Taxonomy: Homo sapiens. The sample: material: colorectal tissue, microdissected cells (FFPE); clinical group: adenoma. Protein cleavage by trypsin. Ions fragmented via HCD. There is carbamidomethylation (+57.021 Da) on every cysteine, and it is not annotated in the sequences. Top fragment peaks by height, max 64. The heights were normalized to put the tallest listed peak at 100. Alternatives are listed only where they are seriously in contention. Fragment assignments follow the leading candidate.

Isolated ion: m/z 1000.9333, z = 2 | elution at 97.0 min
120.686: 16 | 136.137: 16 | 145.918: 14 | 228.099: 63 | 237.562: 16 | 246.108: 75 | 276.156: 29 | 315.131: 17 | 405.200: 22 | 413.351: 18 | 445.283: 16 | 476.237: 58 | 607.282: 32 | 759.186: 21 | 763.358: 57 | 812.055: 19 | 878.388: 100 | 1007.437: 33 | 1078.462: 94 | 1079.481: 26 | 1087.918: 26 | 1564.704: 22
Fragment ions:
m/z 276.156: y2 +EK
m/z 405.200: y3 +E
m/z 476.237: y4 +A
m/z 607.282: y5 +M
m/z 763.358: y7 +GV
m/z 878.388: y8 +N(+0.98)
m/z 1007.437: y9 +E
m/z 1078.462: y10 +A
m/z 246.108: b3 +SSA
m/z 228.099: b3-H2O
Candidate peptides:
* SSAMSSDGSLAEN(+0.98)GVMAEEK, 0.90
Formula: C78H129N21O36S2 | Precursor mass error: +8.5 ppm | Share of listed intensity explained: 71% | Bonds covered: 9 of 19 | Source protein: Constitutive coactivator of PPAR-gamma-like protein 1 (FAM120A, Q9NZB2) | Organism: Homo sapiens | Observed mass: 1999.852 Da